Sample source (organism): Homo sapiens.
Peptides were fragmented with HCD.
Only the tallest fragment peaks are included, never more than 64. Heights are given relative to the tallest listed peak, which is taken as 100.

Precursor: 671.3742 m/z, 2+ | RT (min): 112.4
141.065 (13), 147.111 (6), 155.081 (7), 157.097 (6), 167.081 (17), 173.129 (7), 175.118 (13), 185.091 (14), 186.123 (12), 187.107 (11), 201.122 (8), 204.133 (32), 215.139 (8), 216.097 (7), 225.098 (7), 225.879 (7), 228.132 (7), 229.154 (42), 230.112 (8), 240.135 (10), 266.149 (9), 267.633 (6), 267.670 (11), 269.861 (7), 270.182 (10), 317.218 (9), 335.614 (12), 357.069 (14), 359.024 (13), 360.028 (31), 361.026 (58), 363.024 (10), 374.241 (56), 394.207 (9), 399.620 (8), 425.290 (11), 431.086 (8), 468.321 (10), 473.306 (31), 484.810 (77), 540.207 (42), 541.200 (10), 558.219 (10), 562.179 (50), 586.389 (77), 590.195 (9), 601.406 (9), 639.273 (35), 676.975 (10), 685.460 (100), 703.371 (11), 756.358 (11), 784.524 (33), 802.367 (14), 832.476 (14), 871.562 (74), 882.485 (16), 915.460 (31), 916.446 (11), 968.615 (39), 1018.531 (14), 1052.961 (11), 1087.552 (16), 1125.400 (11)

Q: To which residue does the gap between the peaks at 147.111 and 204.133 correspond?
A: Here the gap is 57.022, a match for glycine (G) with its residue mass of 57.021.

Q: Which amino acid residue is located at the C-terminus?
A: Lysine, i.e. K.

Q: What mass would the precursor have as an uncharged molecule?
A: 1340.734 Da = 2 × (m/z − 1.00728).

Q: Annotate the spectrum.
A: 147.11 is y1 +K, 204.13 is y2 +G, 317.22 is y3 +L, 374.24 is y4 +G, 473.31 is y5 +V, 586.39 is y6 +L, 685.46 is y7 +V, 784.52 is y8 +V, 871.56 is y9 +S, 968.62 is y10 +P, 484.81 is y10++, 558.22 is b5, 756.36 is b7 +VV, 186.12 is y2-H2O, 187.11 is y2-NH3, 540.21 is b5-H2O, 541.20 is b5-NH3, 639.27 is b6-H2O, 157.10 is internal VG, 167.08 is internal PS-H2O, 185.09 is internal PS, 228.13 is internal GLG, 270.18 is internal LVG

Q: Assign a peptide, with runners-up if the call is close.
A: [Gln->pyro-Glu]-QDFPSVVLVGLGK (secure)

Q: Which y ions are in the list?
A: y1, y2, y3, y4, y5, y6, y7, y8, y9 and y10.